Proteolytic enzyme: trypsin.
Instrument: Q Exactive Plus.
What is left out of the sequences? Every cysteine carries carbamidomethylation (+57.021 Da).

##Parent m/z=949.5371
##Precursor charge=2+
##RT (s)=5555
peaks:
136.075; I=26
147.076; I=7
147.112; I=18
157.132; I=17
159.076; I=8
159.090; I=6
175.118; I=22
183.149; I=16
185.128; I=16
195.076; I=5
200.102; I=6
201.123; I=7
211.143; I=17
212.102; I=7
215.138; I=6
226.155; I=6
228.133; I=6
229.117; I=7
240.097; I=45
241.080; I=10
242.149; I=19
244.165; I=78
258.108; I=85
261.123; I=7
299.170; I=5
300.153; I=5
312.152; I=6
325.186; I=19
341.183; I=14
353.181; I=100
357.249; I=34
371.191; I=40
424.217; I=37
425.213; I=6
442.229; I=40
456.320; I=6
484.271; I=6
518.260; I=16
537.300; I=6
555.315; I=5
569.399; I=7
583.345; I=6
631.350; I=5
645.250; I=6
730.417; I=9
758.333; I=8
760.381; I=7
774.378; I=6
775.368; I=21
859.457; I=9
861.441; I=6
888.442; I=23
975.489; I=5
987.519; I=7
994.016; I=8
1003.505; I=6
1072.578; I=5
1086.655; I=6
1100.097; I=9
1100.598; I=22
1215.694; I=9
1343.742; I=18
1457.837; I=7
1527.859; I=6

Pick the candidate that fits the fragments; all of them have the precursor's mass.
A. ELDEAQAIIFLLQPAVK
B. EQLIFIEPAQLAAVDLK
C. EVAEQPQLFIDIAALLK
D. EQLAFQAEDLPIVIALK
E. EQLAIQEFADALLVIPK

E, which is EQLAIQEFADALLVIPK. The counts of b and y ions that match are 1 for A, 6 for B, 3 for C, 5 for D and 13 for E.

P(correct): 0.99
Explained peaks:
mz,ion
147.11,y1
244.17,y2
357.25,y3
456.32,y4
569.40,y5
1086.66,y10
1215.69,y11
1343.74,y12
1527.86,y14
258.11,b2
371.19,b3
442.23,b4
555.32,b5
226.16,y2-H2O
240.10,b2-H2O
241.08,b2-NH3
353.18,b3-H2O
424.22,b4-H2O
537.30,b5-H2O
157.13,int LA-CO
183.15,int IP-CO
185.13,int LA
211.14,int IP
242.15,int QL
300.15,int DAL
518.26,int IQEF